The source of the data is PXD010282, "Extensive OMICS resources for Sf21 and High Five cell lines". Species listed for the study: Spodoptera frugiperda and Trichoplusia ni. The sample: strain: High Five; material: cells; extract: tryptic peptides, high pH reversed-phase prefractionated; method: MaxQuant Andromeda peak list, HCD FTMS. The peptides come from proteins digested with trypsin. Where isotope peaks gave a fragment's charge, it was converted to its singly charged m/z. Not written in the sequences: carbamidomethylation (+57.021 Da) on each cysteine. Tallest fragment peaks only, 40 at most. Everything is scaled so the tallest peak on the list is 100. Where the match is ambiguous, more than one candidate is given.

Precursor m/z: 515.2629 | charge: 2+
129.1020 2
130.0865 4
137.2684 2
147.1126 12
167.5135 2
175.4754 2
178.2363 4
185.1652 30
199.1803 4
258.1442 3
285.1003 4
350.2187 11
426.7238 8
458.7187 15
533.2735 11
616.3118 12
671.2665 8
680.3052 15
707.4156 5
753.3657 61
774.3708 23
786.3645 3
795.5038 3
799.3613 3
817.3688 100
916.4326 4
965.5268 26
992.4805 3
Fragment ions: 147.1126 y1 +K | 533.2735 y4 +WAE | 680.3052 y5 +M[+15.9949] | 817.3688 y6 +H | 916.4326 y7 +V | 458.7187 y7 2+ | 350.2187 b3 +IVH | 129.1020 y1-H2O | 130.0865 y1-NH3 | 258.1442 y2-H2O | 616.3118 y5-CH4SO | 753.3657 y6-CH4SO | 799.3613 y6-H2O | 426.7238 y7-CH4SO 2+ | 185.1652 a2 | 285.1003 int HM[+15.9949]
Rank 1: IVHM[+15.9949]WAEK
Estimated confidence: 0.99
Close rivals: -
Theoretical neutral mass: 1028.5113 Da
Error: -0.1 ppm
Cleavages seen: 5 of 7
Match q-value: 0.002